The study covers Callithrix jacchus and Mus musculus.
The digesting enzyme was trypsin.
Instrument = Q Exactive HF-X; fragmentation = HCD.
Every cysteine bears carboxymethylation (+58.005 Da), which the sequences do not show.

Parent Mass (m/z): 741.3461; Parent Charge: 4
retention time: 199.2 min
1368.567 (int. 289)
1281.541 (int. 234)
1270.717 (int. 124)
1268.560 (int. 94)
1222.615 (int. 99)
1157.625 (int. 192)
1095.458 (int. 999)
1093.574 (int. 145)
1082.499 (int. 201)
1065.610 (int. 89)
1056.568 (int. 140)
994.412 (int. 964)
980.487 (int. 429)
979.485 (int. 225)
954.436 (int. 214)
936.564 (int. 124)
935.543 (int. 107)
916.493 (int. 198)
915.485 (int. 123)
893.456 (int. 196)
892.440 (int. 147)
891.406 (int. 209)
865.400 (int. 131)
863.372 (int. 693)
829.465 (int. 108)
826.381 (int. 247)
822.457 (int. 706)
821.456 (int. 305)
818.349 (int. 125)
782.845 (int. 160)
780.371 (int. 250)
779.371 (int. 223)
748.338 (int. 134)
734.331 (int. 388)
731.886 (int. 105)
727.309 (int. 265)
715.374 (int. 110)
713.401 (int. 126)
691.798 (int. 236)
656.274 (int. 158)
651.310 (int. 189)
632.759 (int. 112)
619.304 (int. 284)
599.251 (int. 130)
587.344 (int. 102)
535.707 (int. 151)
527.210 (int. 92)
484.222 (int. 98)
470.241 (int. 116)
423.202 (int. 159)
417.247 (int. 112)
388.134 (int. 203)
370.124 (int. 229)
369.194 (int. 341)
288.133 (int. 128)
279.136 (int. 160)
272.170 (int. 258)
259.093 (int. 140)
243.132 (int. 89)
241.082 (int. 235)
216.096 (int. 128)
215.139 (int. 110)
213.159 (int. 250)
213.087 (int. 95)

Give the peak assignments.
369.194 is y3, 484.222 is y4, 535.707 is b8++, 599.251 is y5, 656.274 is b10++, 691.798 is b11++, 727.309 is y6, 748.338 is b12++, 782.845 is b13-H2O++, 826.381 is y7, 865.400 is b22+++, 891.406 is b15++, 954.436 is y8, 1082.499 is y9

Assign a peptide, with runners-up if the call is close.
RHCAYEHDIQALSAQVQQVQDDGHR
Match confidence: near certain
Probably co-isolated: ISWTMEDSDLER [z=2] - 417.247 is y3, 619.304 is y5, 734.331 is y6, 863.372 is y7, 994.412 is y8, 1095.458 is y9, 1281.541 is y10, 1368.567 is y11